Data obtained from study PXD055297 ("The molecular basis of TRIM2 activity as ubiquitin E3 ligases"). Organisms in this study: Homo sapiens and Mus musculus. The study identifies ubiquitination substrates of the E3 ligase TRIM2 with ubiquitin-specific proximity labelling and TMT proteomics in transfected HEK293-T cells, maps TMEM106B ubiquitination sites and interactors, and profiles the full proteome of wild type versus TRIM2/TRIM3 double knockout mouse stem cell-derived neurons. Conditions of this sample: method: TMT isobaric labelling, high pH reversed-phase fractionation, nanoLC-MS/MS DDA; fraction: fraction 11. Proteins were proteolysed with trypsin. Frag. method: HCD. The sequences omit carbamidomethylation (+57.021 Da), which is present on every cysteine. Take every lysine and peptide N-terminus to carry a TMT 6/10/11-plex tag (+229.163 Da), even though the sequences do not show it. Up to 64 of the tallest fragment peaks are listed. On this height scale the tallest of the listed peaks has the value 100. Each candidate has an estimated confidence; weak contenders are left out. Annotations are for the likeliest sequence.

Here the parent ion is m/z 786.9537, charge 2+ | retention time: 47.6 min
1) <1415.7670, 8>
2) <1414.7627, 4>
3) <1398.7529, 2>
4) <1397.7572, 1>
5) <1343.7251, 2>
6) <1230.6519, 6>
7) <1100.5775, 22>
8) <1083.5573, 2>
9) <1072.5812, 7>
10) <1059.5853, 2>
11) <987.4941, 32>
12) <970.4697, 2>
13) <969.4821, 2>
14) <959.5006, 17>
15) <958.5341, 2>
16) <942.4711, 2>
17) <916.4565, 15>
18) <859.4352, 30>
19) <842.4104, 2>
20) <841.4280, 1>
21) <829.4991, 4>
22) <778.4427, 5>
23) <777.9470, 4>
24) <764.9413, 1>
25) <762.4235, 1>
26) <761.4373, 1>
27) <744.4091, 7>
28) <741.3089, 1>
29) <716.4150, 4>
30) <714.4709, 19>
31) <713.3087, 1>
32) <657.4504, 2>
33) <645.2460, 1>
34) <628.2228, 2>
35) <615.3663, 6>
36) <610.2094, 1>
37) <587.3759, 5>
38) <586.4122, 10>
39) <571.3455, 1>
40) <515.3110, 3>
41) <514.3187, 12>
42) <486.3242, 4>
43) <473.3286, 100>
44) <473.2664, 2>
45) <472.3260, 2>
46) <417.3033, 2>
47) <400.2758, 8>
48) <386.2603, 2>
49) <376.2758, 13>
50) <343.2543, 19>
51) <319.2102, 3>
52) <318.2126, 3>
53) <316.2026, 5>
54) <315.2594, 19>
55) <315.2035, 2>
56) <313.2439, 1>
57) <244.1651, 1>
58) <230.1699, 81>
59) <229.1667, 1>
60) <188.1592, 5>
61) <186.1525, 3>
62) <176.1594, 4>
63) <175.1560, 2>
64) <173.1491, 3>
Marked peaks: 230.1699 [intact tag], 315.2594 [a(1)], 343.2543 [b(1)], 376.2758 [y(1)], 400.2758 [b(2)], 473.3286 [y(2)], 486.3242 [a(3)], 514.3187 [b(3)], 586.4122 [y(3)], 615.3663 [b(4)], 657.4504 [y(4)], 714.4709 [y(5)], 716.4150 [a(5)], 744.4091 [b(5)], 777.9470 [precursor-H2O²⁺], 778.4427 [precursor-NH3²⁺], 829.4991 [y(6)], 841.4280 [b(6)-H2O], 842.4104 [b(6)-NH3], 859.4352 [b(6)], 916.4565 [b(7)], 958.5341 [y(7)], 959.5006 [a(8)], 969.4821 [b(8)-H2O], 970.4697 [b(8)-NH3], 987.4941 [b(8)], 1059.5853 [y(8)], 1072.5812 [a(9)], 1083.5573 [b(9)-NH3], 1100.5775 [b(9)], 1230.6519 [y(10)]
Putative peptide: IGNTEDGALPK
Posterior probability: 0.99
Also possible: n/a
PTMs: only the fixed ones
Precursor error: +0.2 ppm
Source protein: (E3-independent) E2 ubiquitin-conjugating enzyme UBE2O (Ube2o, Q6ZPJ3)
Position in protein: 657-667
Protein's organism: Mus musculus